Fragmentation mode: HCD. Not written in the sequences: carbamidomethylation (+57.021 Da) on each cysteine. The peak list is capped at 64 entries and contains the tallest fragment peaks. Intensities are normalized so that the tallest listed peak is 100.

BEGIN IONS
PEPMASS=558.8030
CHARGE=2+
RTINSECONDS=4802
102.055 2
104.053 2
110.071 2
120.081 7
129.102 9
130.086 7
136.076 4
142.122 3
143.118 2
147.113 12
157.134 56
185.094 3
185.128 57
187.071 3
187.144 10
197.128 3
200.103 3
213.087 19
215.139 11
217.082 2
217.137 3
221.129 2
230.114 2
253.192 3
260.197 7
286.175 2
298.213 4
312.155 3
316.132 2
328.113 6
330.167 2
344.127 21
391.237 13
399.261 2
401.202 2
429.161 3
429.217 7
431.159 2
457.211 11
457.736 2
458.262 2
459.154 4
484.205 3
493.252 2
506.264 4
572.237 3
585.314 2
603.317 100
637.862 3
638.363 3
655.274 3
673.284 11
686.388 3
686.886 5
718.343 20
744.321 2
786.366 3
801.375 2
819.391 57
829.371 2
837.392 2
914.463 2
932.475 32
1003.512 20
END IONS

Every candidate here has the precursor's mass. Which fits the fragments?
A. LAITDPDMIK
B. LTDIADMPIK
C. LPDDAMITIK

(A)
Matching the b and y ions to the spectrum gives 12 for A, 6 for B and 3 for C.

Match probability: 99%
Identified fragments:
mz,ion
104.05,imm. M
129.10,y1-H2O
130.09,y1-NH3
147.11,y1
157.13,a2
185.09,DP-CO internal
185.13,b2
187.14,IT-CO internal
197.13,IT-H2O internal
213.09,DP internal
215.14,IT internal
217.08,TD internal
260.20,y2
286.18,AIT internal
298.21,b3
312.16,ITD-H2O internal
328.11,DPD internal
330.17,ITD internal
344.13,PDM internal
391.24,y3
399.26,b4
401.20,AITD internal
429.16,TDPD internal
457.21,PDMI internal
457.74,y8-H2O^2+
459.15,DPDM internal
493.25,y9-H2O^2+
506.26,y4
603.32,y5
718.34,y6
801.38,y7-H2O
819.39,y7
914.46,y8-H2O
932.48,y8
1003.51,y9